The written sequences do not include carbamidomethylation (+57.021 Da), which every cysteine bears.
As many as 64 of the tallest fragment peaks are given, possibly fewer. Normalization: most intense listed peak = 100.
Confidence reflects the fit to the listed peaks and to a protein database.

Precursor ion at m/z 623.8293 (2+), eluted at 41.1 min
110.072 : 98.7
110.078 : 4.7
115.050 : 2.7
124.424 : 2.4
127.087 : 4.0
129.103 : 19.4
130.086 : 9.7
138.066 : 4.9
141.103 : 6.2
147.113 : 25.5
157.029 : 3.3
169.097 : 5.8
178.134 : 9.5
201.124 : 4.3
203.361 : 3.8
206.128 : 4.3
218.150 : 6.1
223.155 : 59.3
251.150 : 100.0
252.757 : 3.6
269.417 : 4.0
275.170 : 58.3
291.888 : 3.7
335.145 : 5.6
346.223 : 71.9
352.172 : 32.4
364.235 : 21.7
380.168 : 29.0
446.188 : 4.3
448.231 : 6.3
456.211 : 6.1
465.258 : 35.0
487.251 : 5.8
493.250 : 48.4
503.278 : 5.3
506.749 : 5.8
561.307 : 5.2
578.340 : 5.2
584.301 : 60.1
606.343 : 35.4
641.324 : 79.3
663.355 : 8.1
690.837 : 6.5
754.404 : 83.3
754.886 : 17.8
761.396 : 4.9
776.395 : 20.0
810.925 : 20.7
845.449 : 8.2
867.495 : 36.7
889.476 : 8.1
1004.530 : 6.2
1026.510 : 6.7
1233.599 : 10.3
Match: GGQHLLGPPDGAK
Probability correct: 99%
Competing matches: none
Modified residues: none; Formula: C54H87N17O17; Precursor mass error: -2.0 ppm; Share of listed intensity explained: 76%; Cleavages seen: 9 of 12
Identified fragments: 147.113 -> y(1) +K | 218.150 -> y(2) +A | 275.170 -> y(3) +G | 487.251 -> y(5) +PD | 584.301 -> y(6) +P | 641.324 -> y(7) +G | 754.404 -> y(8) +L | 867.495 -> y(9) +L | 115.050 -> b(2) +GG | 380.168 -> b(4) +QH | 493.250 -> b(5) +L | 606.343 -> b(6) +L | 663.355 -> b(7) +G | 129.103 -> y(1)-H2O | 130.086 -> y(1)-NH3 | 201.124 -> y(2)-NH3 | 506.749 -> b(11)-NH3²⁺ | 352.172 -> a(4) | 465.258 -> a(5) | 578.340 -> a(6) | 223.155 -> internal HL-CO | 251.150 -> internal HL | 364.235 -> internal HLL | 110.072 -> imm. H

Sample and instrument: Sample species: Homo sapiens. Fragmentation used: HCD.